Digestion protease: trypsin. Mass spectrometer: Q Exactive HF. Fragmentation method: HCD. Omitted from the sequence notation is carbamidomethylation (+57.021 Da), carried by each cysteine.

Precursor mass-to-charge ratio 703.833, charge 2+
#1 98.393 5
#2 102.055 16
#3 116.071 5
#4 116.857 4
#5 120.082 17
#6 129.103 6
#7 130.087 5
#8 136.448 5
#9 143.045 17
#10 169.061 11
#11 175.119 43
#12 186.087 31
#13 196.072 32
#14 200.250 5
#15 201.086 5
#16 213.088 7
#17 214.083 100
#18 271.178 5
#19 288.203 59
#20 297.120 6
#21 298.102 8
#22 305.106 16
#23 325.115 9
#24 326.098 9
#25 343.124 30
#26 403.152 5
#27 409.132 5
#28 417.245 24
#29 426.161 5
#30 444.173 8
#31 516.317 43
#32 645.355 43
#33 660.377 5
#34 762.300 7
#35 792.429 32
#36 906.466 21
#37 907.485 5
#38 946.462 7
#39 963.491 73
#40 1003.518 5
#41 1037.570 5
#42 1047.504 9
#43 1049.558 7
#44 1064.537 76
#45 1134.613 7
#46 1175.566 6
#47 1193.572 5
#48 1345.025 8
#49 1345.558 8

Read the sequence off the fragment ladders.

Charge 2+ and m/z 703.833 put the neutral mass of the precursor at 1405.651 Da.

y series read C-terminus first; origin at water plus a proton (19.018):
y1 175.119: +156.101 = R
y2 288.203: +113.084 = L/I
y3 417.245: +129.042 = E
y4 516.317: +99.072 = V
y5 645.355: +129.038 = E
y6 792.429: +147.074 = F
y7 906.466: +114.037 = N
y8 963.491: +57.025 = G
y9 1064.537: +101.046 = T
y10 1193.572: +129.035 = E
End of the y ladder to MH+: 213.09 = a gap that this step does not resolve

Beginning at a proton (1.007), read the b ions from the N-terminus:
b1 143.045: +142.038 = N with the terminal +27.99
b2 214.083: +71.038 = A
b3 343.124: +129.041 = E
b4 444.173: +101.049 = T
b ion 762.300: +318.127 = a gap that this step does not resolve

Answer: the peptide is (fo)-NAETGNFEVEIR, with calculated mass 1405.647 Da. Telling L from I takes more than these masses.

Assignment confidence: 0.85
Peaks accounted for: {"175.12": "y(1)+", "288.20": "y(2)+", "417.25": "y(3)+", "516.32": "y(4)+", "645.36": "y(5)+", "792.43": "y(6)+", "906.47": "y(7)+", "963.49": "y(8)+", "1064.54": "y(9)+", "1193.57": "y(10)+", "143.05": "b(1)+", "214.08": "b(2)+", "343.12": "b(3)+", "444.17": "b(4)+", "762.30": "b(7)+", "271.18": "y(2)-NH3+", "946.46": "y(8)-NH3+", "1047.50": "y(9)-NH3+", "1175.57": "y(10)-H2O+", "196.07": "b(2)-H2O+", "325.12": "b(3)-H2O+", "326.10": "b(3)-NH3+", "426.16": "b(4)-H2O+", "186.09": "a(2)+", "201.09": "internal-AE", "102.06": "imm E", "120.08": "imm F"}